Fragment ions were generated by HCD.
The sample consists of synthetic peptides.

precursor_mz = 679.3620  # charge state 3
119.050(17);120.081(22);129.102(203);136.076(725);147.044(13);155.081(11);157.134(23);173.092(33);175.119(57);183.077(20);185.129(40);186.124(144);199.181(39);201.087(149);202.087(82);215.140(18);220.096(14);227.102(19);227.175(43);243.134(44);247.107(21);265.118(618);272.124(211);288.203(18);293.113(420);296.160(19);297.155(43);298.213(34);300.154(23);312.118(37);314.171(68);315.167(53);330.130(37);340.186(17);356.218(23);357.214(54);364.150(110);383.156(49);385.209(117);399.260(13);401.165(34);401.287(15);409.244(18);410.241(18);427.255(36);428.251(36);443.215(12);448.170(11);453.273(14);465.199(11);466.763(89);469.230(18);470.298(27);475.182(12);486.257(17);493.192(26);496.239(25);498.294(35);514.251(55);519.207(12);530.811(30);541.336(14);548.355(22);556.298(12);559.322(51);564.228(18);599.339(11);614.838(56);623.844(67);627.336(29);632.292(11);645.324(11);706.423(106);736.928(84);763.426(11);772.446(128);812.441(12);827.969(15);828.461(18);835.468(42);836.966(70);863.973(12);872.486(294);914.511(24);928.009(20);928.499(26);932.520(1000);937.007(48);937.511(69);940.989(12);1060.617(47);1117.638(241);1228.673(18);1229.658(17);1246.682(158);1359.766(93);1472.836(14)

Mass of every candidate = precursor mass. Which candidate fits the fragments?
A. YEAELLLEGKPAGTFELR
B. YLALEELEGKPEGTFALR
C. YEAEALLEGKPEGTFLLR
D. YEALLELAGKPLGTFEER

C
b and y ion matches: 9 for A, 3 for B, 25 for C and 6 for D.

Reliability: very strong, 99%
Matched peaks: 175.119 (y1 +R), 288.203 (y2 +L), 401.287 (y3 +L), 548.355 (y4 +F), 706.423 (y6 +GT), 835.468 (y7 +E), 932.520 (y8 +P), 466.763 (y8(2+)), 1060.617 (y9 +K), 530.811 (y9(2+)), 1117.638 (y10 +G), 559.322 (y10(2+)), 1246.682 (y11 +E), 623.844 (y11(2+)), 1359.766 (y12 +L), 1472.836 (y13 +L), 736.928 (y13(2+)), 772.446 (y14(2+) +A), 836.966 (y15(2+) +E), 872.486 (y16(2+) +A), 937.007 (y17(2+) +E), 293.113 (b2 +YE), 364.150 (b3 +A), 493.192 (b4 +E), 564.228 (b5 +A), 914.511 (y8-H2O), 1228.673 (y11-H2O), 1229.658 (y11-NH3), 614.838 (y11-H2O(2+)), 827.969 (y15-H2O(2+)), 828.461 (y15-NH3(2+)), 863.973 (y16-NH3(2+)), 928.009 (y17-H2O(2+)), 928.499 (y17-NH3(2+)), 475.182 (b4-H2O), 265.118 (a2), 465.199 (a4), 157.134 (int(AL-CO)), 173.092 (int(EA-CO)), 183.077 (int(EA-H2O)), 185.129 (int(AL)), 186.124 (int(GK)), 199.181 (int(LL-CO)), 201.087 (int(EA)), 215.140 (int(LE-CO)), 227.102 (int(PE)), 227.175 (int(LL)), 243.134 (int(LE)), 272.124 (int(AEA)), 296.160 (int(EAL-H2O)), 297.155 (int(EGK-H2O)), 298.213 (int(ALL)), 300.154 (int(LEG)), 312.118 (int(EAE-H2O)), 314.171 (int(EAL)), 315.167 (int(EGK)), 330.130 (int(EAE)), 356.218 (int(LLE)), 385.209 (int(AEAL)), 401.165 (int(EAEA)), 427.255 (int(EALL)), 428.251 (int(LEGK)), 645.324 (int(PEGTFL)), 120.081 (imm. F), 136.076 (imm. Y), 937.511 (y17(2+) iso1)